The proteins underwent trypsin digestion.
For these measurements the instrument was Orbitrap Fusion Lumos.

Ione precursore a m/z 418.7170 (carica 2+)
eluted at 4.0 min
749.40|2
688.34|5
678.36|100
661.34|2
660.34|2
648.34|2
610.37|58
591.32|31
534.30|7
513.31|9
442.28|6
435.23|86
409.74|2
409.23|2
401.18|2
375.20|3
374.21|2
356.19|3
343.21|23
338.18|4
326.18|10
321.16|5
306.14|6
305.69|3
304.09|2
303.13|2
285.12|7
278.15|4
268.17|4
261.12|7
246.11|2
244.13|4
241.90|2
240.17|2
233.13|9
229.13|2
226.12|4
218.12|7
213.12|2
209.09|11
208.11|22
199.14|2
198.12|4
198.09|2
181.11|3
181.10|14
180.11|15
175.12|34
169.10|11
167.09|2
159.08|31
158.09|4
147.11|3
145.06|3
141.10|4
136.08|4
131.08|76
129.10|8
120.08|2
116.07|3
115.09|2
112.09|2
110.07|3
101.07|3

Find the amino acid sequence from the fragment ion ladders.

The precursor's neutral mass is 835.419 Da, given m/z 418.7170 and charge 2+.

The y series goes from the C-terminus, and its starting value is water plus a proton (19.018):
y1 175.12: +156.10 = R
y2 338.18: +163.06 = Y
y3 435.23: +97.05 = P
y4 534.30: +99.07 = V
y5 591.32: +57.02 = G
y6 678.36: +87.04 = S
y7 749.40: +71.04 = A
End of the y ladder to MH+: 87.03 = S

Start at 1.007 (a proton) and follow the b series from the N-terminus:
b2 159.08: +158.07 = maybe A + S, or G + T; order not shown
b3 246.11: +87.03 = S
b4 303.13: +57.02 = G

Calculated mass 835.419 Da; matched peptide SASGVPYR.

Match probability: 0.99
Fragment annotation: 112.09 [immonium R-17], 131.08 [a2], 136.08 [immonium Y], 145.06 [int. SG], 158.09 [y1-17], 159.08 [b2], 175.12 [y1], 226.12 [int. SGV-18], 233.13 [int. PY-28], 244.13 [int. SGV], 246.11 [b3], 261.12 [int. PY], 285.12 [b4-18], 303.13 [b4], 321.16 [y2-17], 338.18 [y2], 375.20 [y7^2], 435.23 [y3], 534.30 [y4], 591.32 [y5], 678.36 [y6], 749.40 [y7]